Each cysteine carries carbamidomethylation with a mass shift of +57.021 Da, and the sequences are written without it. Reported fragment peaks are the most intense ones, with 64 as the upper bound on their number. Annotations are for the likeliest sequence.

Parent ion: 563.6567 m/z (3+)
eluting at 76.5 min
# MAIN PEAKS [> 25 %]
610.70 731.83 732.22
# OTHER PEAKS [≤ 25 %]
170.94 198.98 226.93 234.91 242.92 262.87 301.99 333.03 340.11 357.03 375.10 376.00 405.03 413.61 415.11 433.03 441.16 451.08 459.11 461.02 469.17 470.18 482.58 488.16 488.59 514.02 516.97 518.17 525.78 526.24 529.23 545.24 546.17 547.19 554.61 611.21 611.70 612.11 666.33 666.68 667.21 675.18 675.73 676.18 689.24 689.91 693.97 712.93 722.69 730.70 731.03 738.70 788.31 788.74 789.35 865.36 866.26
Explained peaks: 689.24 [y7] | 610.70 [y12(2+)] | 675.18 [y13(2+)] | 731.83 [y14(2+)] | 788.31 [y15(2+)] | 226.93 [b2] | 340.11 [b3] | 469.17 [b4] | 376.00 [b7(2+)] | 666.33 [y13-H2O(2+)] | 198.98 [a2]
Interpretation: LLLEPLAIHGIADGEK 0.99
Modified residues: none
Formula: C77H129N19O23
Calculated monoisotopic mass: 1687.9509 Da
Precursor mass error: -1.5 ppm
Share of listed intensity explained: 43%
Bond coverage: 6 of 15
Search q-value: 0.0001
Order taken from the database: P5-A7, I8-H9, G10-K16

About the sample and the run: The sample originates from Rhizobium cf. leguminosarum. The enzyme used for digestion was trypsin. Instrument and fragmentation method: LTQ Orbitrap Elite, CID. Fragments were measured at unit resolution, so match them within 0.5 m/z.